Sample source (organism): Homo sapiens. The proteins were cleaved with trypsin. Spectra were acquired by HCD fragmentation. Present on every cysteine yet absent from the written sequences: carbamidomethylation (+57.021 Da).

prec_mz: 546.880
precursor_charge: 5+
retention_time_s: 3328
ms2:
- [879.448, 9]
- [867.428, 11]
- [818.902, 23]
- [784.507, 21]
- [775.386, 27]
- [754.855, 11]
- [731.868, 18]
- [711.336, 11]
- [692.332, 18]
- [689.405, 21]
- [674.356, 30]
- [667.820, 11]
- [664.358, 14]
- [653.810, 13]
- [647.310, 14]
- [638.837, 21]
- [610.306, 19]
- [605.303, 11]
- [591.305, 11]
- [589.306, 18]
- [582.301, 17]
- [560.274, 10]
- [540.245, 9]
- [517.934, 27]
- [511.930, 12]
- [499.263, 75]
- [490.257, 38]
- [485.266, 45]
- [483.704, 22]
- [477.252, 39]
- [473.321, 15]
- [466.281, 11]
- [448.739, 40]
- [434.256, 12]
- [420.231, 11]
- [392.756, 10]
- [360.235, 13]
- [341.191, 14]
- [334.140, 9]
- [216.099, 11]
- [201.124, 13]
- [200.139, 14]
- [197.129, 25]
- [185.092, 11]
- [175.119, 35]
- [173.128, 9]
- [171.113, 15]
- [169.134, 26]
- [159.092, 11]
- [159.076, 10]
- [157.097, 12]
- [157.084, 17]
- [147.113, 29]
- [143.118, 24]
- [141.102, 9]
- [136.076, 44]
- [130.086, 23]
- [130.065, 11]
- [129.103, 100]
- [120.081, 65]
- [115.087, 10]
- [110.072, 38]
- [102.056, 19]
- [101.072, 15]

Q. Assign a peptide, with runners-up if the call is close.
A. RRAAPEASGTPSSDAVSRLEEEMRK, probability 0.99

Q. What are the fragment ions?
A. 147.113 y1 | 434.256 y3 | 589.306 y9 2+ | 638.837 y10 2+ | 674.356 y11 2+ | 731.868 y12 2+ | 775.386 y13 2+ | 818.902 y14 2+ | 867.428 y15 2+ | 341.191 b6 2+ | 420.231 b8 2+ | 448.739 b9 2+ | 499.263 b10 2+ | 591.305 b12 2+ | 129.103 y1-H2O | 130.086 y1-NH3 | 664.358 b6-NH3 | 879.448 b9-NH3 | 490.257 b10-H2O 2+ | 582.301 b12-H2O 2+ | 216.099 internal ASG | 102.056 immonium E

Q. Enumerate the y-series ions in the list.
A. y1, y3, y9, y10, y11, y12, y13, y14 and y15.

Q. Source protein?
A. Coronin-1A (CORO1A, P31146), residues 415 to 439.

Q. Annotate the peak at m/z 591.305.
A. You are looking at b12 2+ at m/z 591.305, which corresponds to the first 12 residues (RRAAPEASGTPS), charge 2+.